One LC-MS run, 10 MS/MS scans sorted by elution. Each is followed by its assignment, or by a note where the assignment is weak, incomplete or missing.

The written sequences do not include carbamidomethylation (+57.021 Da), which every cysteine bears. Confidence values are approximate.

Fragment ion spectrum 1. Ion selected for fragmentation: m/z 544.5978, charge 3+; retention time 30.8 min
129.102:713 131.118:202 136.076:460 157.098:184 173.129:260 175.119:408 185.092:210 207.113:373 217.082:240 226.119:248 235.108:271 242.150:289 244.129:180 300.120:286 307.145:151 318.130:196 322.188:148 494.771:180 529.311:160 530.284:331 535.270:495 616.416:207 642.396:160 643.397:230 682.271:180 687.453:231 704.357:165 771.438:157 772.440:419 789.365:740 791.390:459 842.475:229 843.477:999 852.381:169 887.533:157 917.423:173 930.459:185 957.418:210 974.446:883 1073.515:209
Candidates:
- IQSQ(+0.98)TVGQGSDAHFR, 90%
- IQ(+0.98)SQTVGQGSDAHFR, 5%
The fragments leave the site open.
Modifications: deamidation on Q4
Elemental formula: C68H106N22O25
Residues whose order the peaks leave open: I1-Q2, S3-T5, G9-D11, A12-H13
Interpreted peaks for the first candidate:
y1+ 175.119
y2+ 322.188
y4+ 530.284
y7+ 789.365
y8+ 917.423
y9+ 974.446
y10+ 1073.515
b2+ 242.150
y9-NH3+ 957.418
int. SQ(+0.98)T-H2O 300.120
int. SQ(+0.98)T 318.130

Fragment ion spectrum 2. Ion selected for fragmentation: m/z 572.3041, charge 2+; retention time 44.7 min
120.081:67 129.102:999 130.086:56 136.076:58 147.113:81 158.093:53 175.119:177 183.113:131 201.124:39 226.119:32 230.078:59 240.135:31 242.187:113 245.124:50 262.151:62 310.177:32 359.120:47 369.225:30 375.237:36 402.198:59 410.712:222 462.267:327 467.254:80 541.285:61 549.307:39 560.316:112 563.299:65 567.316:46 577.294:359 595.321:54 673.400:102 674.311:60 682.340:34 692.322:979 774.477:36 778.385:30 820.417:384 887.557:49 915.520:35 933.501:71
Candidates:
- (-17.03)-QVLKDDSLSR, 99%
Modifications: cyclisation to pyroglutamate on the N-terminus
Elemental formula: C48H82N14O18
Residues whose order the peaks leave open: Q1-V2
Interpreted peaks:
y1+ 175.119
y2+ 262.151
y3+ 375.237
y4+ 462.267
y5+ 577.294
y6+ 692.322
y7+ 820.417
y7++ 410.712
y8+ 933.501
y8++ 467.254
b5+ 567.316
b6+ 682.340
y1-NH3+ 158.093
y2-NH3+ 245.124
y6-H2O+ 674.311
y7-NH3++ 402.198
b5-H2O+ 549.307
a2+ 183.113
precursor-H2O++ 563.299
int. SL 201.124
int. LK 242.187

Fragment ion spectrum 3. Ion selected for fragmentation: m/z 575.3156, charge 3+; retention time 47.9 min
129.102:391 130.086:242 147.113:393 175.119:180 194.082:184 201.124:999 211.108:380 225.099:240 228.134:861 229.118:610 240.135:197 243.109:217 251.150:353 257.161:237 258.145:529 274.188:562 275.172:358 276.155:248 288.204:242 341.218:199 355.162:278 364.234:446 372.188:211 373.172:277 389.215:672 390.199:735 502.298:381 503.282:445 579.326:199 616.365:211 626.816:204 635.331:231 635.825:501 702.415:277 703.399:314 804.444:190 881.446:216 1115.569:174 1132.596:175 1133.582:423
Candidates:
- VQLLHSQNTSLIN(+0.98)QK, 95%
Modifications: deamidation on N13
Elemental formula: C74H126N22O25
Residues whose order the peaks leave open: V1-Q2, S6-N8
Interpreted peaks:
y1+ 147.113
y2+ 275.172
y3+ 390.199
y4+ 503.282
y5+ 616.365
y6+ 703.399
y7+ 804.444
y10+ 1133.582
y11++ 635.825
b2+ 228.134
b3+ 341.218
y1-H2O+ 129.102
y1-NH3+ 130.086
y2-H2O+ 257.161
y2-NH3+ 258.145
y3-H2O+ 372.188
y3-NH3+ 373.172
y10-H2O+ 1115.569
y11-H2O++ 626.816
b2-NH3+ 211.108
int. SL 201.124
int. HS 225.099
int. IN(+0.98) 229.118
int. QN 243.109
int. LH 251.150
int. LLH 364.234

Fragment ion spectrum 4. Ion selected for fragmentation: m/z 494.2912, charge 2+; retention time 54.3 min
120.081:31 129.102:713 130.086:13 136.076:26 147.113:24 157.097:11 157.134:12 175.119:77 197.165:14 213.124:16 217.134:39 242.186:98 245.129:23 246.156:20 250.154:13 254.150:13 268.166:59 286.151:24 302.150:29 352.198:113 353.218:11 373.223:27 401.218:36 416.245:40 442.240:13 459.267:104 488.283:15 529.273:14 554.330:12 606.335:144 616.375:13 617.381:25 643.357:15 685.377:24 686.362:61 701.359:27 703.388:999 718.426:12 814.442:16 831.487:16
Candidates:
- (+43.01)-LKPFGVQR, 99%
Modifications: carbamylation on the N-terminus
Elemental formula: C45H74N14O11
Residues whose order the peaks leave open: G5-Q7
Interpreted peaks:
y1+ 175.119
y4+ 459.267
y5+ 606.335
y6+ 703.388
y6++ 352.198
y7+ 831.487
y7++ 416.245
b1+ 157.097
y2-NH3+ 286.151
y4-NH3+ 442.240
y6-NH3+ 686.362
b2-NH3+ 268.166
a1+ 129.102
int. PF-CO 217.134
int. PF 245.129
int. PFG 302.150
int. KPF 373.223
int. PFGV 401.218
int. PFGVQ 529.273
imm(F) 120.081

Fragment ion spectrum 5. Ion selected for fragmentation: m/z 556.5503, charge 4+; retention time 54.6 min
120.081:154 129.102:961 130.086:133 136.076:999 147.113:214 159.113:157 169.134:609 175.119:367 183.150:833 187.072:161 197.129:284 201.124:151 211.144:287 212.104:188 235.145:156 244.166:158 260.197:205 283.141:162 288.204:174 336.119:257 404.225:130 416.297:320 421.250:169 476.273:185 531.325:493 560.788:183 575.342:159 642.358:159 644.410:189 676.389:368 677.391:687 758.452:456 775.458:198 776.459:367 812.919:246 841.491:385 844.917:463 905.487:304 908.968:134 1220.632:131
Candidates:
- VPPIKPNAGEESVM(+15.99)NLDKLR, 99%
Modifications: oxidation on M14
Elemental formula: C96H163N27O31S
Residues whose order the peaks leave open: V1-P2, P3-I4, P6-E10, E11-V13
Interpreted peaks:
y1+ 175.119
y2+ 288.204
y3+ 416.297
y4+ 531.325
y5+ 644.410
y6+ 758.452
y7+ 905.487
y10+ 1220.632
y15++ 844.917
y16++ 908.968
b2+ 197.129
y7-CH4SO+ 841.491
y15-CH4SO++ 812.919
a2+ 169.134
int. PNA 283.141

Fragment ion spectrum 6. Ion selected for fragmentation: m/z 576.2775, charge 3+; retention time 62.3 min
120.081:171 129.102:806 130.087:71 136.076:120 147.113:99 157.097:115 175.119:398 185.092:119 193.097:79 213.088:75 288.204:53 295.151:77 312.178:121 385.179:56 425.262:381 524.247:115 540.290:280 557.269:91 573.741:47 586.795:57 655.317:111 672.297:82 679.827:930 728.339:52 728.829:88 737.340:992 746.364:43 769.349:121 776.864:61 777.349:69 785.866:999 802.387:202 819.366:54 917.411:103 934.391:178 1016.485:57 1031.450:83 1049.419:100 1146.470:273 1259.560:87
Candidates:
- (+43.01)-IPDGERVDFDDIHR, 99%
Modifications: carbamylation on the N-terminus
Elemental formula: C73H111N23O26
Residues whose order the peaks leave open: G4-E5
Interpreted peaks:
y1+ 175.119
y2+ 312.178
y3+ 425.262
y4+ 540.290
y5+ 655.317
y6+ 802.387
y7+ 917.411
y8+ 1016.485
y9++ 586.795
y11++ 679.827
y12++ 737.340
y13++ 785.866
y13+++ 524.247
b1+ 157.097
y2-NH3+ 295.151
y12-H2O++ 728.339
y12-NH3++ 728.829
y13-NH3++ 777.349
a1+ 129.102
int. PD-CO 185.092
int. PD 213.088
imm(F) 120.081

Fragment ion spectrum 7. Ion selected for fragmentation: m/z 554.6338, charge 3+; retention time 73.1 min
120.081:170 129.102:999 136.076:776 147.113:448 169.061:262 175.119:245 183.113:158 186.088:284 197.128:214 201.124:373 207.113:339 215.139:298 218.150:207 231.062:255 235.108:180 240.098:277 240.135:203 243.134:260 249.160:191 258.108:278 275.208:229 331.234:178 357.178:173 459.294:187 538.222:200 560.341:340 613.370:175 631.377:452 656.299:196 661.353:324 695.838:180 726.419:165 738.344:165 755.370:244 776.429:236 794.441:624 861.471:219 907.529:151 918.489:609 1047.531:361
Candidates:
- GQN(+0.98)VQQVIYATGALAK, 50%
- GQNVQ(+0.98)QVIYATGALAK, 30%
- GQNVQQ(+0.98)VIYATGALAK, 20%
The fragments leave the site open.
Interpreted peaks for the first candidate:
y1+ 147.113
y2+ 218.150
y3+ 331.234
y5+ 459.294
y6+ 560.341
y7+ 631.377
y8+ 794.441
y9+ 907.529
b2+ 186.088
b6+ 656.299
b7+ 755.370
y1-H2O+ 129.102
y2-NH3+ 201.124
y7-H2O+ 613.370
y8-H2O+ 776.429
b2-NH3+ 169.061
b7-NH3+ 738.344
int. YA-CO 207.113
int. YA 235.108
imm(Y) 136.076

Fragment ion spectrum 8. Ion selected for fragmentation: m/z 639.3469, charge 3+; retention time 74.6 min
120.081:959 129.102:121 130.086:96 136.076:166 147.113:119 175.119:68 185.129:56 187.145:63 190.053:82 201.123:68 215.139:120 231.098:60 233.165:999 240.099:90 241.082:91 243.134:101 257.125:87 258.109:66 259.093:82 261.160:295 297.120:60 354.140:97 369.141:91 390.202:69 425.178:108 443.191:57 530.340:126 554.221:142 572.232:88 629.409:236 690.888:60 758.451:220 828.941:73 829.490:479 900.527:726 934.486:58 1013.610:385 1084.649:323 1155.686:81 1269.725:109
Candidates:
- FLEQQ(+0.98)NAALAAEVNRLK, 45%
- FLEQ(+0.98)QNAALAAEVNRLK, 40%
- FLEQQN(+0.98)AALAAEVNRLK, 10%
The fragments leave the site open.
Interpreted peaks for the first candidate:
y1+ 147.113
y4+ 530.340
y5+ 629.409
y6+ 758.451
y7+ 829.490
y8+ 900.527
y9+ 1013.610
y10+ 1084.649
y11+ 1155.686
y12+ 1269.725
b2+ 261.160
b3+ 390.202
y1-H2O+ 129.102
y1-NH3+ 130.086
y13-H2O++ 690.888
a2+ 233.165
int. AL 185.129
int. LE-CO 215.139
int. EQ-H2O 240.099
int. LE 243.134
int. NAA 257.125
int. EQ 258.109
int. QQ(+0.98)NA 443.191
imm(F) 120.081

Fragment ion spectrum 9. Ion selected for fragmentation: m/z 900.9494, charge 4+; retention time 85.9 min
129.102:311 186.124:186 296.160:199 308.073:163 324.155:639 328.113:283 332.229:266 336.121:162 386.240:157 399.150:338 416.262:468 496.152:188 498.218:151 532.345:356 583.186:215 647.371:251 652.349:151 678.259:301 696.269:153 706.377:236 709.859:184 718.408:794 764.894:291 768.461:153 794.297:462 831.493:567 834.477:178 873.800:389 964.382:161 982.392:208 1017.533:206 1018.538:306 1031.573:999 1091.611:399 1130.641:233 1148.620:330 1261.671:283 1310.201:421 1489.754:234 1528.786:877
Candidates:
- TSM(+15.99)CSIQSAPPEPATLKGTVPDDAVEALADSLGKK, 90%
Modifications: oxidation on M3
Elemental formula: C152H254N40O56S2
Residues whose order the peaks leave open: T1-M3, Q7-A9, P11-E12, P13-V20, P21-A24, E26-A27, S31-L32, G33-K35
Interpreted peaks:
y3+ 332.229
y5+ 532.345
y6+ 647.371
y7+ 718.408
y8+ 831.493
y10+ 1031.573
y11+ 1130.641
y15+ 1528.786
y15++ 764.894
y23++ 1148.620
y25++ 1261.671
y26++ 1310.201
y26+++ 873.800
b3+ 336.121
b4+ 496.152
b5+ 583.186
b6+ 696.269
b9+ 982.392
y1-H2O+ 129.102
b6-H2O+ 678.259
b9-H2O+ 964.382
int. KG 186.124
int. M(+15.99)C 308.073
int. PPE 324.155
int. PDD 328.113
int. KGTV 386.240
int. PDDA 399.150
int. PDDAV 498.218

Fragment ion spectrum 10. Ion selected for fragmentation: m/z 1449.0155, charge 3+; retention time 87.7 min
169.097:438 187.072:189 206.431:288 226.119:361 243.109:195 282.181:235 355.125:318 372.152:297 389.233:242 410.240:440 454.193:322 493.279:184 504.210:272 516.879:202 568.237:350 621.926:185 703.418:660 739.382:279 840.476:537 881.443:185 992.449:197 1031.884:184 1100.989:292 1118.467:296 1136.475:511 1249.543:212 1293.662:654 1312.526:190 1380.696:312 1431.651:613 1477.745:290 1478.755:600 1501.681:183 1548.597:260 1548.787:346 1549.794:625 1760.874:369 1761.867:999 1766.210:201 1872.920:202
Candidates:
- ANGEVNPQYDSTFLFDNDFPALQPDAPSPGPSDHPLFQAK as its M+1 isotope, 85%
Modifications: none
Elemental formula: C196H279N49O64
Residues whose order the peaks leave open: A1-G3, V5-Q23, P24-D25, P29-D33, P35-L36, F37-K40
Interpreted peaks:
y4+ 493.279
y6+ 703.418
y7+ 840.476
y12+ 1293.662
y13+ 1380.696
y14+ 1477.745
y14++ 739.382
y15+ 1548.787
y17+ 1760.874
b3+ 243.109
b4+ 372.152
b4-NH3+ 355.125
b5-NH3+ 454.193
b6-NH3+ 568.237
int. PAL 282.181
int. PALQ 410.240
int. PQYD 504.210
y14+ isotope 1478.755
y15+ isotope 1549.794
y17+ isotope 1761.867

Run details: Origin (species): Homo sapiens. Experimental condition: clinical group: histologically normal; time: fetal; material: heart; extract: basic reversed-phase peptide fractionation; method: basic reversed-phase fractionation, LTQ Orbitrap Elite; fraction: 08. Enzymatic digestion was performed using trypsin. The fragments were produced by HCD.